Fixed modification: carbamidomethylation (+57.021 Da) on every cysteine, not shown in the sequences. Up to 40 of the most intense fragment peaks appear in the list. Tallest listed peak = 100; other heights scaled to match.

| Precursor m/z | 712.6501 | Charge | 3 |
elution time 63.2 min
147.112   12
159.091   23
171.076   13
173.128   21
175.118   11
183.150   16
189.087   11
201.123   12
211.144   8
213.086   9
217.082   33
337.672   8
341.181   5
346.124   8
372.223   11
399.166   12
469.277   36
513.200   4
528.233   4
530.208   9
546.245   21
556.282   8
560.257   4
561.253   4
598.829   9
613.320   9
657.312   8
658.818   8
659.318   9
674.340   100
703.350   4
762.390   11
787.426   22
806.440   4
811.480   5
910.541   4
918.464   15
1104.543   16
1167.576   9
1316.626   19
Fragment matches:
147.112: y1
674.340: y5
337.672: y5++
787.426: y6
918.464: y7
1104.543: y8
1316.626: y10
658.818: y10++
217.082: b2
346.124: b3
560.257: y4-NH3
657.312: y5-NH3
189.087: a2
173.128: int. SL-CO
183.150: int. IP-CO
201.123: int. SL
211.144: int. IP
213.086: int. PD
399.166: int. PDW
528.233: int. PNCR
530.208: int. PDWM
159.091: imm W
659.318: y10++ M+1
Rank 1: TDECSLNPDWMIPNCRK
P(correct): 99%
Alternatives: -
Modifications: only the fixed ones | Elemental formula: C88H138N26O30S3 | Theoretical neutral mass: 2134.9234 Da | Error: +2.4 ppm | Matched intensity: 70% | Backbone bonds with an ion: 8 of 16 | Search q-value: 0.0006 | Neutral mass: 2134.928 Da | Residues whose order the peaks leave open: T1-D2, C4-N7, P8-D9, P13-R16

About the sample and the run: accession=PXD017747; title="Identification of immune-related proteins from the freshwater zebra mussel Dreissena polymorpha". organism=Dreissena polymorpha. Proteins were subjected to digestion with trypsin. MS instrument: Q Exactive HF.